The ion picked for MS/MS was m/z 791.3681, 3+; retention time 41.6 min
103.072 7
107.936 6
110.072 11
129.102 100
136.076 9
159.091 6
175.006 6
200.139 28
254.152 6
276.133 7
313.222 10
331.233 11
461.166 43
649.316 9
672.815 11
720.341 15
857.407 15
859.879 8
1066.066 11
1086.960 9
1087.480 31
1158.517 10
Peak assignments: 649.316 y5+, 720.341 y6+, 857.407 y7+, 1087.480 y9+, 1158.517 y10+, 672.815 y11++, 200.139 b2+, 313.222 b3+, 110.072 Imm-H, 159.091 Imm-W
Ranking:
1. AKLDNLDEEWATEHAC[Carbamidomethyl]QVSR 90%
Modifications: carbamidomethylation on C16; Formula: C99H154N30O36S; Calculated mass: 2371.0863 Da; Mass error: -1.6 ppm; Cleavages seen: 8 of 19; Protein: Protein odr-4 homolog (ODR4, Q5SWX8); Residues: 62-81; Species: Homo sapiens; Precursor neutral mass: 2371.082 Da; Residues whose order the peaks leave open: A1-K2, D4-E9, T12-E13, C16-R20

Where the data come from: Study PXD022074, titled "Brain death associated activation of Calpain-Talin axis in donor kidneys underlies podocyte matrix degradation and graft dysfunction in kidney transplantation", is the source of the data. In terms of species, the sample is from Homo sapiens. Recorded for this sample: run type: fraction series; material: kidney cortex biopsy, pooled; fraction: gel slice 06. The protein sample was treated with trypsin for digestion. Instrument of acquisition: Q Exactive HF.